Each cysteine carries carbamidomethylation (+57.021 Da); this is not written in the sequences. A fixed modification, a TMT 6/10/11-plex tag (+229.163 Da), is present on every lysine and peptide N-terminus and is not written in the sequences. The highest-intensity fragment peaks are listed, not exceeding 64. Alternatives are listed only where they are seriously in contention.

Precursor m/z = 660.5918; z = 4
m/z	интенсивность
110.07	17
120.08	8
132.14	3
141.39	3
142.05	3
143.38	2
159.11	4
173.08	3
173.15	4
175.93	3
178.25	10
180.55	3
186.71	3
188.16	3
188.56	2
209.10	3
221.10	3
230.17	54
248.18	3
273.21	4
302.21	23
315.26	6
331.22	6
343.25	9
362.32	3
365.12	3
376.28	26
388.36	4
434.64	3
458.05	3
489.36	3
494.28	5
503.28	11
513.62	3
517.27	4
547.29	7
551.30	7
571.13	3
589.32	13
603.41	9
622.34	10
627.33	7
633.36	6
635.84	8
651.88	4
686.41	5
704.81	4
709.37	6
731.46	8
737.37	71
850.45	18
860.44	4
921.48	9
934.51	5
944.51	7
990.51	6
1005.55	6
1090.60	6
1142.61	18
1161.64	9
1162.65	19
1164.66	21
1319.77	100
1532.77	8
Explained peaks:
* 376.28 = y1
* 603.41 = y3
* 302.21 = y3++
* 934.51 = y6
* 1005.55 = y7
* 503.28 = y7++
* 1142.61 = y8
* 635.84 = y9++
* 709.37 = y10++
* 1532.77 = y11
* 331.22 = b1
* 494.28 = b2
* 551.30 = b3
* 622.34 = b4
* 737.37 = b5
* 850.45 = b6
* 921.48 = b7
* 627.33 = y9-NH3++
* 990.51 = b8-H2O
* 209.10 = int(HA)
* 110.07 = immonium H
* 120.08 = immonium F
* 230.17 = cleaved tag
Sequence: TYGADLASVDFQHASEDARK - almost certain
Modified residues: only the fixed ones | Molecular formula: C109[13C]8H181N29[15N]2O38 | Precursor error: -0.5 ppm | Explained intensity: 52% | Backbone bonds with an ion: 15 of 19 | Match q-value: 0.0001 | Source protein: Leukocyte elastase inhibitor (SERPINB1, P30740) | Position in protein: 111-130 | Species: Homo sapiens

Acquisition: The sample comes from Homo sapiens. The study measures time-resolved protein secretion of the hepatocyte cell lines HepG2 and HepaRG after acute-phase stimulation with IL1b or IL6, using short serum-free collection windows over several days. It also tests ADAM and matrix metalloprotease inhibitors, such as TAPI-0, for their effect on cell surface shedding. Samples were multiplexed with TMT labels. Protease used: trypsin. Instrument: Q Exactive.